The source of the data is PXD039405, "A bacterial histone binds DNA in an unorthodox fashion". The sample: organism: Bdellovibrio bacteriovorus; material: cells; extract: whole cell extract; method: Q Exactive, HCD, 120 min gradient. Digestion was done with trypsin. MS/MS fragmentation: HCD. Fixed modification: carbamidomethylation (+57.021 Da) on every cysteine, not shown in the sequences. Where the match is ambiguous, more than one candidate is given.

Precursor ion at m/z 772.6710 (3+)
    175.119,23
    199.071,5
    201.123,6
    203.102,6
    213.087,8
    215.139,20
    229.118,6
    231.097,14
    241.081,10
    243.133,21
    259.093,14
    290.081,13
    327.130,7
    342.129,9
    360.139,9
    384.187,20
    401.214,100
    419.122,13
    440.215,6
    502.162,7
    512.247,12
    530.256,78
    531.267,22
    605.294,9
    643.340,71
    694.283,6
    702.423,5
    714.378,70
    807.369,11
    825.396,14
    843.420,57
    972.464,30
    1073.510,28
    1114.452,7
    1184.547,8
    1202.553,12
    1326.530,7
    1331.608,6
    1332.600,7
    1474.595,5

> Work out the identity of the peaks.
401.214 y3 | 530.256 y4 | 643.340 y5 | 714.378 y6 | 843.420 y7 | 972.464 y8 | 1073.510 y9 | 175.119 y1 | 243.133 b2 | 384.187 y3-NH3 | 215.139 a2 | 231.097 int ET | 259.093 int EE | 419.122 int CEE | 290.081 int CE | 1202.553 y10 | 512.247 y4-H2O | 807.369 b8-H2O | 241.081 int EE-H2O | 342.129 int EET-H2O | 360.139 int EET | 605.294 b6 | 1184.547 y10-H2O | 213.087 int ET-H2O | 1114.452 b10 | 1326.530 b12-H2O | 1332.600 y11 M+1 | 203.102 int ET-CO | 1331.608 y11 | 440.215 b5-H2O | 1474.595 y12-NH3

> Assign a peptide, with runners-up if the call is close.
* IEGGTFGYCEETEEAIEPER, probability 99%

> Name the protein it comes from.
Molecular chaperone DnaK (B9G79_01900, A0A1Z3N4K2, Bdellovibrio bacteriovorus), residues 77 to 96.

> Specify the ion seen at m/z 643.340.
m/z 643.340 corresponds to y5, i.e. the last 5 residues (IEPER), charge 1+.

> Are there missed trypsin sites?
No missed cleavages.

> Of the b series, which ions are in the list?
b2, b6 and b10.